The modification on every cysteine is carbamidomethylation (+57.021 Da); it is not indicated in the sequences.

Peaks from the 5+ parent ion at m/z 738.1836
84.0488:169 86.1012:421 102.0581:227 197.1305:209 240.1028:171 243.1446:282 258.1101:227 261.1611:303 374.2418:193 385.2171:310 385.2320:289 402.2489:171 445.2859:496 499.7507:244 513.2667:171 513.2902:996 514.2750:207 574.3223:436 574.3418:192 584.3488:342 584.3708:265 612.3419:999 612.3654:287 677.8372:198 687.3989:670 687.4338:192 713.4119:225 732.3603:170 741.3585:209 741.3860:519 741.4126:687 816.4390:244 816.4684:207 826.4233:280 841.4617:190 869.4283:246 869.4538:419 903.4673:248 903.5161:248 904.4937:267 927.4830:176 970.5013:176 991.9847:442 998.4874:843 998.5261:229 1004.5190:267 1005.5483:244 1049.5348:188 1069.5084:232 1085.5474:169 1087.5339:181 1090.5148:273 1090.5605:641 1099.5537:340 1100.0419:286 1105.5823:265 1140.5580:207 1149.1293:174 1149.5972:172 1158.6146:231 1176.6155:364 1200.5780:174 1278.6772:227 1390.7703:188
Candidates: {"RLDQVEQELNELRETEGGTVLTATTSELEAINK": 0.99}
Monoisotopic mass: 3685.8646 Da; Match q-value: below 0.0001; Taxon: Homo sapiens; Precursor neutral mass: 3685.882 Da; Order taken from the database: R1-D3, Q4-V5, L9-E11, L12-T15, G17-T19, V20-T22, E29-A30, I31-K33
What each peak is:
b(5) 612.3419
b(8) 998.4874
y(6) 687.3989
b(6) 741.3860
b(16)^2 991.9847
y(5) 574.3223
b(7) 869.4538
y(11) 1176.6155
a(5) 584.3488
b(19)^2 1099.5537
b(3) 385.2171
y(2)-H2O 243.1446
b(19)-H2O^2 1090.5148
y(9) 1004.5190
y(10) 1105.5823
y(8) 903.4673
b(8)^2 499.7507
y(7) 816.4390
y(11)-H2O 1158.6146
int. EQ 258.1101
b(20)-NH3^2 1140.5580
b(11)^2 677.8372
y(3) 374.2418
b(15)^2 927.4830
a(8) 970.5013

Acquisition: The material is from Homo sapiens. Conditions of this sample: strain: 585A1 induced pluripotent stem cell line; material: cells. Digested with trypsin. Instrument of acquisition: TripleTOF 5600.